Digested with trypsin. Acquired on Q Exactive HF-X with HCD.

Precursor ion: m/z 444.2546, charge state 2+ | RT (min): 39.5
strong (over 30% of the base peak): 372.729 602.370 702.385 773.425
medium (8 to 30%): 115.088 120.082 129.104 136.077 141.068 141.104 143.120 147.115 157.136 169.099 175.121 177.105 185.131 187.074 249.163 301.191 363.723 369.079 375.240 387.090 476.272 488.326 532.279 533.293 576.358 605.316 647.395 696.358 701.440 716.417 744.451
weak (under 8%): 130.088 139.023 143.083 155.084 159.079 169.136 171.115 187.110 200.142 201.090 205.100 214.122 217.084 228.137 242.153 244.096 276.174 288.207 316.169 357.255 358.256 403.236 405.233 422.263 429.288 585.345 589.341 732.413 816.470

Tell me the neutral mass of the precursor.
The neutral mass is 886.495 Da, from (m/z − 1.00728) × 2.

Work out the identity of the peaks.
159.079 → a2
175.121 → y1
187.074 → b2
288.207 → y2
375.240 → y3
488.326 → y4
585.345 → y5-NH3
602.370 → y5
701.440 → y6
816.470 → y7

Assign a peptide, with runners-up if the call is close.
ADVNISIR
Est. probability: 99%

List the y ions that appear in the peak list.
y1, y2, y3, y4, y5, y6 and y7.